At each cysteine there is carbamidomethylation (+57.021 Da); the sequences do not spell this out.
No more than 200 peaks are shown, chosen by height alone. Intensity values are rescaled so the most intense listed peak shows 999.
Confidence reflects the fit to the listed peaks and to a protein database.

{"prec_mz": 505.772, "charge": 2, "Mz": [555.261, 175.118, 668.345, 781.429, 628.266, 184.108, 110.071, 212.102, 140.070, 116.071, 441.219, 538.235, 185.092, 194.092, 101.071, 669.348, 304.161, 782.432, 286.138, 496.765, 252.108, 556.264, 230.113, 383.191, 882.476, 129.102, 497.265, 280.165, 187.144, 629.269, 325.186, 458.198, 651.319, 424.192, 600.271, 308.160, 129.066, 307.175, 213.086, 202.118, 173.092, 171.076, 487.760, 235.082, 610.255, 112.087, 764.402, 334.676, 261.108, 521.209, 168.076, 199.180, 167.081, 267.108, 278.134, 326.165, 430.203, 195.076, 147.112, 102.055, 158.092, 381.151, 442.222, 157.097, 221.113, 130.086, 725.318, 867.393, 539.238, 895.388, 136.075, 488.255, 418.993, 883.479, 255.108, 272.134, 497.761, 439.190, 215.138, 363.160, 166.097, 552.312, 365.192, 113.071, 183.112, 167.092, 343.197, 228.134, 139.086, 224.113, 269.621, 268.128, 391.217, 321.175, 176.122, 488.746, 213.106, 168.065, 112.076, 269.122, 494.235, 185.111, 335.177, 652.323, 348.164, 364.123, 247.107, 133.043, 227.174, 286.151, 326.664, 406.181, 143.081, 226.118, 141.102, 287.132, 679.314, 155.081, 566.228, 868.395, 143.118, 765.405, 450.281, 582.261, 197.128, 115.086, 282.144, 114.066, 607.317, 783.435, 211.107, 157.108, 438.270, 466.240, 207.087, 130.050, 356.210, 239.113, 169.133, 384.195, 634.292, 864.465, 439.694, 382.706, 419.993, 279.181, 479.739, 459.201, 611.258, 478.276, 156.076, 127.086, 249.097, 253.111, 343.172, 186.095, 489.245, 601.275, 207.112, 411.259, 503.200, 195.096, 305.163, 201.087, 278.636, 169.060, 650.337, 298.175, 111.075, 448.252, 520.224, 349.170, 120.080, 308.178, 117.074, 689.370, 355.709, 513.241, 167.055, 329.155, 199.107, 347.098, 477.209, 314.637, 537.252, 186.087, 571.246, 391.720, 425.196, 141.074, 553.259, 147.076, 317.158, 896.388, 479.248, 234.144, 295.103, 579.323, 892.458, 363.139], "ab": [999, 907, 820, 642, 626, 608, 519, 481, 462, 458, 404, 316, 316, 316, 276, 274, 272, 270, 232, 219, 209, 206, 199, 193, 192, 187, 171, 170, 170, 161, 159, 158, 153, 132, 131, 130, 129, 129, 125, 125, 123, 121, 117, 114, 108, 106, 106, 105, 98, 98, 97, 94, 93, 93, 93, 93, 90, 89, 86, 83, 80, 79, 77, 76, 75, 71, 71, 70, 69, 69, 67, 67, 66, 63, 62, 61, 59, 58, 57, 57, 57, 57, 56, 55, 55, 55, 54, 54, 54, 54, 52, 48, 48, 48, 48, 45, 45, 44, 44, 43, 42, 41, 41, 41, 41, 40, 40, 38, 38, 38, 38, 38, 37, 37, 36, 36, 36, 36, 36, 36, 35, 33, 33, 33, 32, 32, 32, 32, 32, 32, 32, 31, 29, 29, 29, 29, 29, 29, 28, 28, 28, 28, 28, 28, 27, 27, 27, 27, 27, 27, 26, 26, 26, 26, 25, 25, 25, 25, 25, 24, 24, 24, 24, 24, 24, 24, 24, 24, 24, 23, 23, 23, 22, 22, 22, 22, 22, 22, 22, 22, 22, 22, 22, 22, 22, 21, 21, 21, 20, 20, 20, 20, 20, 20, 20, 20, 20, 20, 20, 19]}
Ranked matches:
1. QTLLNHER, probability 99%
Mods: none | Elemental formula: C42H71N15O14 | Calculated monoisotopic mass: 1009.5305 Da | Matched intensity: 53% | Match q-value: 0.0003 | Protein match: Fibrinogen beta chain (Fgb, P14480) | Order not shown by the fragments: none
Identified fragments: 101.07 -> a1 | 102.06 -> imm. E | 110.07 -> imm. H | 111.08 -> imm. H isotope | 112.09 -> imm. R-NH3 | 157.11 -> y1-H2O | 158.09 -> y1-NH3 | 175.12 -> y1 | 176.12 -> y1 isotope | 187.14 -> internal TL-CO | 197.13 -> internal TL-H2O | 199.18 -> internal LL-CO | 202.12 -> a2 | 212.10 -> b2-H2O | 213.09 -> b2-NH3 | 213.11 -> b2-H2O isotope | 215.14 -> internal TL | 224.11 -> internal NH-CO | 227.17 -> internal LL | 228.13 -> internal LN | 230.11 -> b2 | 239.11 -> internal HE-CO | 249.10 -> internal HE-H2O | 252.11 -> internal NH | 253.11 -> internal NH isotope | 267.11 -> internal HE | 269.62 -> y4-NH3++ | 278.13 -> y4++ | 278.64 -> y4++ isotope | 286.15 -> y2-H2O | 287.13 -> y2-NH3 | 304.16 -> y2 | 305.16 -> y2 isotope | 325.19 -> b3-H2O | 334.68 -> y5++ | 335.18 -> y5++ isotope | 343.20 -> b3 | 363.14 -> internal NHE-H2O | 365.19 -> internal LNH | 381.15 -> internal NHE | 382.71 -> y6-NH3++ | 391.22 -> y6++ | 391.72 -> y6++ isotope | 424.19 -> y3-NH3 | 425.20 -> y3-NH3 isotope | 438.27 -> b4-H2O | 441.22 -> y3 | 442.22 -> y3 isotope | 478.28 -> internal LLNH | 494.24 -> internal LNHE | 496.77 -> precursor-H2O++ | 497.27 -> precursor-H2O++ isotope | 537.25 -> y4-H2O | 538.24 -> y4-NH3 | 539.24 -> y4-NH3 isotope | 552.31 -> b5-H2O | 555.26 -> y4 | 556.26 -> y4 isotope | 650.34 -> y5-H2O | 651.32 -> y5-NH3 | 652.32 -> y5-NH3 isotope | 668.35 -> y5 | 669.35 -> y5 isotope | 689.37 -> b6-H2O | 764.40 -> y6-NH3 | 765.41 -> y6-NH3 isotope | 781.43 -> y6 | 782.43 -> y6 isotope | 783.44 -> y6 2nd isotope | 864.47 -> y7-H2O | 882.48 -> y7 | 883.48 -> y7 isotope

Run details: Origin (species): Rattus norvegicus. The study defines the protein composition of scent marks deposited by female rats and compares it with voided urine and clitoral gland extracts to identify the tissue origin of scent proteins. Samples come from Brown Norway and Wistar Han laboratory females and from wild-caught females, and were analysed by label-free quantitative proteomics. Conditions of this sample: method: nanoLC-MS/MS, data-dependent acquisition, label-free. Digestion of the proteins employed trypsin.